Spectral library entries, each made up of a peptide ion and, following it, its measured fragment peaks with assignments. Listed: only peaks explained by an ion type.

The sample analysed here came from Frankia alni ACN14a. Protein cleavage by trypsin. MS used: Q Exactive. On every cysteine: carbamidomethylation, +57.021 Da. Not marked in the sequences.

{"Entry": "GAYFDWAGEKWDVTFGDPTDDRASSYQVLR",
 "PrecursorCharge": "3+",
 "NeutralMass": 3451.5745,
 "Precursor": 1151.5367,
 "ions": [[292.1289, 10, "b3+"], [426.1656, 5, "internal YFD"], [540.3019, 11, "y9++"], [554.2221, 4, "b5+"], [597.8151, 21, "y10++"], [740.2995, 4, "b6+"], [745.3765, 3, "y13-H2O++"], [745.8685, 4, "y13-NH3++"], [754.3785, 100, "y13++"], [811.3403, 5, "b7+"], [840.4009, 3, "y15++"], [913.9399, 5, "y16++"], [923.4974, 3, "y8+"], [964.4623, 8, "y17++"], [997.4073, 2, "b9+"], [1005.4735, 3, "y18-NH3++"], [1013.9970, 12, "y18++"], [1054.4905, 4, "y27+++"], [1071.5131, 8, "y19++"], [1079.5997, 4, "y9+"], [1108.8511, 3, "y28+++"], [1145.5380, 3, "parent-H2O+++"], [1164.5560, 13, "y20++"], [1194.6237, 5, "y10+"], [1228.6039, 8, "y21++"], [1293.1183, 3, "y22++"], [1293.6163, 5, "y22++ M+1"], [1311.5894, 3, "b11+"], [1312.6012, 3, "b11+ M+1"], [1321.6302, 19, "y23++"], [1357.1482, 15, "y24++"], [1426.6036, 4, "b12+"], [1427.6113, 4, "b12+ M+1"], [1450.1903, 6, "y25++"], [1489.7241, 3, "y13-H2O+"], [1490.7351, 5, "y13-NH3+"], [1525.6831, 3, "b13+"], [1945.8506, 14, "b17+"]]}
Probability correct: 99%

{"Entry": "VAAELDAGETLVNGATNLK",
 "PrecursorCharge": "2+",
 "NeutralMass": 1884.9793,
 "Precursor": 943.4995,
 "ions": [[143.0815, 17, "internal AA"], [143.1175, 12, "a2+"], [171.1127, 49, "b2+"], [173.0914, 10, "internal AT"], [186.1233, 15, "internal VN-CO"], [197.1286, 18, "internal TL-H2O"], [201.0872, 54, "internal AE"], [214.1181, 6, "internal VN"], [215.1380, 16, "internal TL"], [242.1496, 43, "b3+"], [243.1313, 8, "internal EL"], [272.1237, 44, "internal AAE"], [300.1550, 13, "internal LDA"], [314.1705, 31, "internal AEL"], [343.1965, 13, "a4+"], [357.2130, 13, "y3-NH3+"], [371.1921, 41, "b4+"], [374.2381, 17, "y3+"], [385.2075, 41, "internal AAEL"], [429.1971, 16, "internal AELD"], [475.2884, 28, "y4+"], [599.3033, 13, "b6+"], [603.3469, 34, "y6+"], [670.3397, 6, "b7+"], [700.3613, 13, "y7-NH3+"], [717.3909, 71, "y7+"], [816.4596, 45, "y8+"], [929.5460, 33, "y9+"], [1030.5928, 53, "y10+"], [1159.6372, 26, "y11+"], [1216.6515, 100, "y12+"], [1287.6866, 50, "y13+"], [1384.7122, 9, "y14-H2O+"], [1402.7148, 74, "y14+"], [1515.7950, 33, "y15+"]]}
Probability correct: 99%

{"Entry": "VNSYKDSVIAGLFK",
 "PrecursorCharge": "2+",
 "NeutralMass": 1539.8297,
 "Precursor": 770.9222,
 "ions": [[120.0811, 46, "imm F"], [129.1024, 100, "y1-H2O+"], [130.0864, 23, "y1-NH3+"], [136.0760, 18, "imm Y"], [147.1128, 45, "y1+"], [186.1238, 11, "a2+"], [197.0924, 10, "b2-NH3+"], [202.0819, 10, "internal NS"], [214.1188, 53, "b2+"], [276.1703, 15, "y2-H2O+"], [283.1405, 27, "b3-H2O+"], [292.1678, 11, "internal YK"], [294.1815, 75, "y2+"], [301.1506, 41, "b3+"], [407.2675, 10, "y3+"], [464.2870, 32, "y4+"], [535.3248, 36, "y5+"], [539.3195, 19, "y10++"], [575.2828, 11, "b5-NH3+"], [648.4092, 22, "y6+"], [664.3679, 25, "y12++"], [707.3319, 11, "b6+"], [712.8772, 10, "y13-NH3++"], [721.3896, 32, "y13++"], [762.4152, 18, "parent-NH3++"], [834.5146, 30, "y8+"], [893.4377, 16, "b8+"], [949.5344, 71, "y9+"], [1077.6301, 44, "y10+"], [1134.5818, 20, "b11+"], [1240.7026, 15, "y11+"], [1327.7220, 20, "y12+"]]}
Probability correct: 99%

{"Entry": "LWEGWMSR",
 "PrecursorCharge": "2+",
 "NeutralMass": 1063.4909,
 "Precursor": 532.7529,
 "ions": [[84.0452, 6, "imm E-H2O"], [86.0971, 100, "imm L/I"], [102.0553, 5, "imm E"], [104.0538, 4, "imm M"], [112.0873, 4, "imm R-NH3"], [159.0916, 22, "imm W"], [175.1192, 25, "y1+"], [262.1514, 5, "y2+"], [272.1758, 34, "a2+"], [300.1711, 20, "b2+"], [373.1501, 5, "internal WEG"], [393.1926, 7, "y3+"], [579.2703, 5, "y4+"], [636.2929, 36, "y5+"], [747.3221, 8, "y6-H2O+"], [748.3059, 4, "y6-NH3+"], [765.3350, 76, "y6+"], [951.4127, 11, "y7+"]]}
Probability correct: 99%

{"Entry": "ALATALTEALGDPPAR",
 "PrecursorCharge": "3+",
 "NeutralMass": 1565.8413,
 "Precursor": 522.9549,
 "ions": [[143.1181, 3, "internal LG-CO"], [155.0813, 2, "internal AT-H2O"], [157.1337, 26, "a2+"], [171.1128, 3, "internal LG"], [173.0923, 4, "internal AT"], [175.1191, 11, "y1+"], [185.1287, 15, "b2+"], [187.1444, 6, "internal LT-CO"], [197.1281, 2, "internal LT-H2O"], [213.0870, 3, "internal DP"], [215.1391, 4, "internal LT"], [220.6347, 9, "y4++"], [246.1569, 3, "y2+"], [256.1674, 3, "b3+"], [286.1407, 2, "internal LGD"], [339.2038, 3, "b4-H2O+"], [343.2079, 7, "y3+"], [357.2143, 3, "b4+"], [410.2396, 3, "b5-H2O+"], [423.2349, 4, "y4-NH3+"], [428.2526, 3, "b5+"], [440.2616, 100, "y4+"], [538.2615, 10, "y5-NH3+"], [541.3329, 2, "b6+"], [612.3094, 12, "y6+"], [624.3751, 3, "b7-H2O+"], [725.3939, 5, "y7+"], [753.4067, 9, "b8-H2O+"], [771.4271, 2, "b8+"], [796.4389, 4, "y8+"], [824.4530, 2, "b9-H2O+"]]}
Probability correct: 99%

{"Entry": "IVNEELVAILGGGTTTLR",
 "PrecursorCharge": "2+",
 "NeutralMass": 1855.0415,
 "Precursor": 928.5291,
 "ions": [[175.1191, 17, "y1+"], [185.1650, 10, "a2+"], [213.1601, 9, "b2+"], [214.1188, 3, "internal VN"], [226.0816, 4, "internal NE-H2O"], [244.0928, 17, "internal NE"], [288.2028, 11, "y2+"], [327.2031, 9, "b3+"], [343.1610, 6, "internal VNE"], [355.1246, 4, "internal NEE-H2O"], [372.1781, 6, "internal EEL"], [373.1353, 22, "internal NEE"], [389.2486, 4, "y3+"], [456.2445, 7, "b4+"], [472.2021, 7, "internal VNEE"], [486.2193, 23, "internal NEEL"], [490.3001, 4, "y4+"], [557.2930, 6, "a5+"], [567.2780, 4, "b5-H2O+"], [568.2634, 10, "b5-NH3+"], [585.2880, 29, "b5+"], [648.3677, 9, "y6+"], [681.3478, 6, "b6-NH3+"], [698.3716, 15, "b6+"], [705.3901, 27, "y7+"], [762.4109, 100, "y8+"], [780.4191, 4, "b7-NH3+"], [797.4384, 7, "b7+"], [851.4534, 5, "b8-NH3+"], [858.4612, 5, "y9-NH3+"], [868.4794, 15, "b8+"], [875.4947, 75, "y9+"], [981.5593, 5, "b9+"], [988.5798, 47, "y10+"], [1059.6163, 87, "y11+"], [1158.6851, 43, "y12+"], [1271.7703, 21, "y13+"], [1400.8108, 10, "y14+"], [1529.8666, 3, "y15+"], [1643.8916, 3, "y16+"], [1644.9060, 4, "y16+ M+1"]]}
Probability correct: 99%